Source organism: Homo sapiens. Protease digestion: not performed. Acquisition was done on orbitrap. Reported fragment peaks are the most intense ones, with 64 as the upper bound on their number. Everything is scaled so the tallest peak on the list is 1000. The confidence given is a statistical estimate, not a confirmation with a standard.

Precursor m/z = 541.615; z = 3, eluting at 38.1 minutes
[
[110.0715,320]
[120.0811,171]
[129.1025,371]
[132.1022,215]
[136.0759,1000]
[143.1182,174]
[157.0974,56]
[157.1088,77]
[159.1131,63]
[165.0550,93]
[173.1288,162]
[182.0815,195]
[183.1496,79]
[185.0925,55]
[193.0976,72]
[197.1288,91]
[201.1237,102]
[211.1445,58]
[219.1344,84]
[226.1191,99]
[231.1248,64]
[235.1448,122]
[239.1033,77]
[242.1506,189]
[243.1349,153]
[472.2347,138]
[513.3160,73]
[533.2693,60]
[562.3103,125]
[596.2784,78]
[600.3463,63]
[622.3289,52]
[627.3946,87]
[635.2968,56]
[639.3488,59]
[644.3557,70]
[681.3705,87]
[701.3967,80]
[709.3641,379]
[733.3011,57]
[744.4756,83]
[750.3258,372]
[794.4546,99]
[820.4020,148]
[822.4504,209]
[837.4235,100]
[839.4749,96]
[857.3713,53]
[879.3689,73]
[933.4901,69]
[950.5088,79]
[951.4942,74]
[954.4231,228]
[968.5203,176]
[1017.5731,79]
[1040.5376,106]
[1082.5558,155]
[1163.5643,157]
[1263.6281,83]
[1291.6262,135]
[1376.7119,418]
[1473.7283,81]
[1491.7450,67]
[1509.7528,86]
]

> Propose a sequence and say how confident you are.
1. RPMSYDEKRQLSL, probability 99%

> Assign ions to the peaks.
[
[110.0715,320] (?)
[120.0811,171] (?)
[129.1025,371] (?)
[132.1022,215] (y1)
[136.0759,1000] (imm. Y)
[143.1182,174] (?)
[157.0974,56] (?)
[157.1088,77] (?)
[159.1131,63] (?)
[165.0550,93] (?)
[173.1288,162] (?)
[182.0815,195] (?)
[183.1496,79] (?)
[185.0925,55] (?)
[193.0976,72] (?)
[197.1288,91] (?)
[201.1237,102] (y2-H2O)
[211.1445,58] (?)
[219.1344,84] (y2)
[226.1191,99] (?)
[231.1248,64] (?)
[235.1448,122] (?)
[239.1033,77] (?)
[242.1506,189] (?)
[243.1349,153] (?)
[472.2347,138] (b4)
[513.3160,73] (?)
[533.2693,60] (?)
[562.3103,125] (?)
[596.2784,78] (?)
[600.3463,63] (?)
[622.3289,52] (?)
[627.3946,87] (?)
[635.2968,56] (b5)
[639.3488,59] (?)
[644.3557,70] (?)
[681.3705,87] (?)
[701.3967,80] (?)
[709.3641,379] (?)
[733.3011,57] (b6-NH3)
[744.4756,83] (y6)
[750.3258,372] (b6)
[794.4546,99] (?)
[820.4020,148] (?)
[822.4504,209] (?)
[837.4235,100] (?)
[839.4749,96] (?)
[857.3713,53] (?)
[879.3689,73] (b7)
[933.4901,69] (?)
[950.5088,79] (?)
[951.4942,74] (?)
[954.4231,228] (?)
[968.5203,176] (?)
[1017.5731,79] (?)
[1040.5376,106] (?)
[1082.5558,155] (?)
[1163.5643,157] (b9)
[1263.6281,83] (a10)
[1291.6262,135] (b10)
[1376.7119,418] (?)
[1473.7283,81] (b12-H2O)
[1491.7450,67] (b12)
[1509.7528,86] (?)
]

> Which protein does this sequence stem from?
Bromodomain-containing protein 2 (BRD2, P25440), residues 640 to 652.

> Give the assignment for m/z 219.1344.
The peak at m/z 219.1344 is the ion y2, which here means the last 2 residues (SL), charge 1+.